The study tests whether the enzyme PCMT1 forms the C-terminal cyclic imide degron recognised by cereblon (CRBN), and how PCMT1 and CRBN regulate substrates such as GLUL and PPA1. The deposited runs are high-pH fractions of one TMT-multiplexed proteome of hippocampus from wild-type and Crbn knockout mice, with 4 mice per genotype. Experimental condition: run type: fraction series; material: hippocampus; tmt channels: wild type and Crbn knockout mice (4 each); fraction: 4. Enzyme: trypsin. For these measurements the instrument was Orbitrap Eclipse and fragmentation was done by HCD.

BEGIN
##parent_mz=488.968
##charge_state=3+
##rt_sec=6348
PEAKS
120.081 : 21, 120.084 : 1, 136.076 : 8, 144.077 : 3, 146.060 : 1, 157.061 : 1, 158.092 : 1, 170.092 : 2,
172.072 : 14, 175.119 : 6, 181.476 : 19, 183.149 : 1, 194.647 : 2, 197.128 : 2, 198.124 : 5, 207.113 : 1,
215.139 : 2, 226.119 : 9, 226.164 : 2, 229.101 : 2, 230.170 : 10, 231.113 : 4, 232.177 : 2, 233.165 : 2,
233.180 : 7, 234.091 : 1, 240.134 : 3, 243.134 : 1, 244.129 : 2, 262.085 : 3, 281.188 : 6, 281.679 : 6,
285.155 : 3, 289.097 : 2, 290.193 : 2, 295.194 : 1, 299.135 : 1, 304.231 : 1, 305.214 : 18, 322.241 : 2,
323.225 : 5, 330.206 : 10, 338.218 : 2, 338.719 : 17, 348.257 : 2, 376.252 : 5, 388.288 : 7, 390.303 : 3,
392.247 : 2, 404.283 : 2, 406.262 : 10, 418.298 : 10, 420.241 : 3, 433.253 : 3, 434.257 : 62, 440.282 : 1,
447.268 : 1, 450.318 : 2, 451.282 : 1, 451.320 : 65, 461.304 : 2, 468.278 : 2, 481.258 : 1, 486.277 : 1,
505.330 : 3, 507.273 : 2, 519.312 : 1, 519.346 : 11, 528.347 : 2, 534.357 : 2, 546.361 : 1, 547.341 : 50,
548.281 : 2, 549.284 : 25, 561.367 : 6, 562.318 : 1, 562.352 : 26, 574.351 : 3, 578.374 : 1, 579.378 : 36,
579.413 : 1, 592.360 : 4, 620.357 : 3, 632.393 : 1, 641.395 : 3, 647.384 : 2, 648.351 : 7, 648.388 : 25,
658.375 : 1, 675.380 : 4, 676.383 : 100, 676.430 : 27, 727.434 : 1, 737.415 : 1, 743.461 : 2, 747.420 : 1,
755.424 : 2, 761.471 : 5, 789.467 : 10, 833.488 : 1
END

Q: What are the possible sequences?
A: (+304.21)-ELELPQK(+304.21), 0.95

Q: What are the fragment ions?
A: PQ-CO internal at 198.124 | LE-CO internal at 215.139 | PQ internal at 226.119 | y(1)^2 at 226.164 | LE internal at 243.134 | y(2)-NH3^2 at 281.679 | y(2)^2 at 290.193 | tag ion at 305.214 | y(3)-NH3^2 at 330.206 | y(3)^2 at 338.719 | a(1) at 406.262 | b(1) at 434.257 | y(1) at 451.320 | a(2) at 519.346 | b(2) at 547.341 | y(2)-H2O at 561.367 | y(2)-NH3 at 562.352 | y(2) at 579.378 | a(3) at 648.388 | b(3)-H2O at 658.375 | b(3) at 676.383 | y(3) at 676.430 | a(4) at 761.471 | b(4) at 789.467